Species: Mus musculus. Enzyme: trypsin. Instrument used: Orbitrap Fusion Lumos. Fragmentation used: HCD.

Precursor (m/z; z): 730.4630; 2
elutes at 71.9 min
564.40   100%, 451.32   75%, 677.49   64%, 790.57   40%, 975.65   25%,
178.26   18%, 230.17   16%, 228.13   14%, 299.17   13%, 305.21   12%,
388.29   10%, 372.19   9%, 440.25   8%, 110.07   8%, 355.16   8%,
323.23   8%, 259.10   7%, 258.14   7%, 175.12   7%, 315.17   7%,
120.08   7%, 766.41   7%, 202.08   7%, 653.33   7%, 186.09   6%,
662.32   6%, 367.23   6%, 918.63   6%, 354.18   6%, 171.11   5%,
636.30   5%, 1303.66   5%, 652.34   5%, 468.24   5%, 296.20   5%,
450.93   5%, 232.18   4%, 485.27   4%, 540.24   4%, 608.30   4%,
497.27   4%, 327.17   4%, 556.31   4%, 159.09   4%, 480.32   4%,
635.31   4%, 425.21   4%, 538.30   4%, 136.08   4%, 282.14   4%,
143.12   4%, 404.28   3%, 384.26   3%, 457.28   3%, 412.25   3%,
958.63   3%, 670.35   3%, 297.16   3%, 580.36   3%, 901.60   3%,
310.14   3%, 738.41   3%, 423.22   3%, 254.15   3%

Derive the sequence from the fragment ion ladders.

The uncharged mass of the precursor at m/z 730.4630 (2+) is 1458.911 Da.

y series from the C-terminal end, starting value H2O + H+ (19.018):
y1 451.32: +432.30 = K(+304.21)
y2 564.40: +113.08 = L/I
y3 677.49: +113.09 = L/I
y4 790.57: +113.08 = L/I
y5 918.63: +128.06 = Q
y6 975.65: +57.02 = G
Taking the last y ion from MH+ leaves 484.27 = unidentified residues

The b ladder begins at 1.007 (a proton) and is read from the N-terminus:
b2 228.13: +227.12 = a gap (could be A + R, or L/I + N, or Q + V, in either order)
b3 315.17: +87.04 = S
b4 372.19: +57.02 = G
b5 485.27: +113.08 = L/I
b7 670.35: +185.08 = a gap (could be A + N, or G + Q, in either order)

Together the steps give (227.12 Da)SGLGQLLLK(+304.21), with each open stretch written as its mass. Mass does not tell L from I, so L stands for either.

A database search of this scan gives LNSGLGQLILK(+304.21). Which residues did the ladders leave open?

Gap 227.12 -> LN (227.127)
The peptide's calculated mass is 1458.909 Da.

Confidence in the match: secure, 99%
Annotation:
- 143.12: internal GL-CO
- 171.11: internal GL
- 186.09: internal GQ
- 202.08: internal NS
- 228.13: b(2)
- 258.14: internal SGL
- 259.10: internal NSG
- 297.16: b(3)-H2O
- 299.17: internal LGQ
- 305.21: whole tag
- 315.17: b(3)
- 354.18: b(4)-H2O
- 355.16: b(4)-NH3
- 372.19: b(4)
- 412.25: internal LGQL
- 451.32: y(1)
- 457.28: a(5)
- 468.24: b(5)-NH3
- 485.27: b(5)
- 564.40: y(2)
- 652.34: b(7)-H2O
- 653.33: b(7)-NH3
- 670.35: b(7)
- 677.49: y(3)
- 766.41: b(8)-NH3
- 790.57: y(4)
- 901.60: y(5)-NH3
- 918.63: y(5)
- 958.63: y(6)-NH3
- 975.65: y(6)